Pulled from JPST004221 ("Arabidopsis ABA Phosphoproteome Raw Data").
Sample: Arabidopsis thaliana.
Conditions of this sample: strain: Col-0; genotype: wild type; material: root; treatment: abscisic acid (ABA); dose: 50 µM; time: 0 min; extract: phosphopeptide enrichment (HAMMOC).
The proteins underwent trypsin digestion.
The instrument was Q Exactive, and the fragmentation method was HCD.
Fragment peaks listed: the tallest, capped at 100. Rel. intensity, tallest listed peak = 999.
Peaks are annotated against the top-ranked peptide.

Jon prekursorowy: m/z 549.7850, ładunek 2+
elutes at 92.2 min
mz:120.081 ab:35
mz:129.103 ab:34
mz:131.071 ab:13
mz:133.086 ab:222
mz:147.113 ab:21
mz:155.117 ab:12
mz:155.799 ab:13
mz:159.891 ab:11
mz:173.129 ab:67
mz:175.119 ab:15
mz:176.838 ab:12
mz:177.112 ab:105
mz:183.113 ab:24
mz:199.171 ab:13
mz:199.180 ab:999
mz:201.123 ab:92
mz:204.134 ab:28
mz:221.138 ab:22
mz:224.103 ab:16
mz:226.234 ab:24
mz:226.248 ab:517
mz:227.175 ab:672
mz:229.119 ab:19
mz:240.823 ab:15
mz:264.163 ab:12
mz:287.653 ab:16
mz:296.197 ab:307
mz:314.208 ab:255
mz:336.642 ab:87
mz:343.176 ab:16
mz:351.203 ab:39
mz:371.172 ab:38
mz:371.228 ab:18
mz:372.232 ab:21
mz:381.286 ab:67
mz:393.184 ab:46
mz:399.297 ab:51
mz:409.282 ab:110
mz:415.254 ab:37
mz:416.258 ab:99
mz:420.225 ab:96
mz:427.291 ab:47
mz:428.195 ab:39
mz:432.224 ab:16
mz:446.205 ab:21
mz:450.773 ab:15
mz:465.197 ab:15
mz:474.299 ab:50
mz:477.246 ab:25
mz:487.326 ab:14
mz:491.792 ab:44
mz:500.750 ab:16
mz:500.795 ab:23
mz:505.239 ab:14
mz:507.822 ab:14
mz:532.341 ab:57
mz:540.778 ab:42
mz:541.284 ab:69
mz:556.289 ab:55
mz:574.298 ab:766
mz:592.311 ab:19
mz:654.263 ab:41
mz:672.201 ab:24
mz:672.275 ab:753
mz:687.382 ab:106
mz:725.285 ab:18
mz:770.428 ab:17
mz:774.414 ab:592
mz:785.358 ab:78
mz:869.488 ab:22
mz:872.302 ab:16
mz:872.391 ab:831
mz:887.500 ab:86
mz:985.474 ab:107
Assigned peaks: immonium F 120.081, y1-H2O+ 129.103, y1+ 147.113, internal-LS-CO 173.129, internal-LS-H2O 183.113, a2+ 199.180, internal-LS 201.123, y2+ 204.134, b2+ 227.175, y6-H3PO4++ 287.653, b3-H2O+ 296.197, b3+ 314.208, y6++ 336.642, y3+ 351.203, y7++ 393.184, a4+ 399.297, b4-H2O+ 409.282, y4-H3PO4+ 420.225, b4+ 427.291, y5-H3PO4+ 477.246, prec-H3PO4++ 500.795, prec-H2O++ 540.778, y6-H3PO4+ 574.298, y6-H2O+ 654.263, y6+ 672.275, y7-H3PO4+ 687.382, y8-H3PO4+ 774.414, y7+ 785.358, y8+ 872.391, y9-H3PO4+ 887.500, y9+ 985.474
Putative peptide: ILSLPGS[Phospho]FGK
Estimated confidence: confident
Modified residues: phosphorylation on S7 | Elemental formula: C48H80N11O16P | Intensity explained: 77% | Bond coverage: 7 of 9 | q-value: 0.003 | Order not shown by the fragments: P5-S7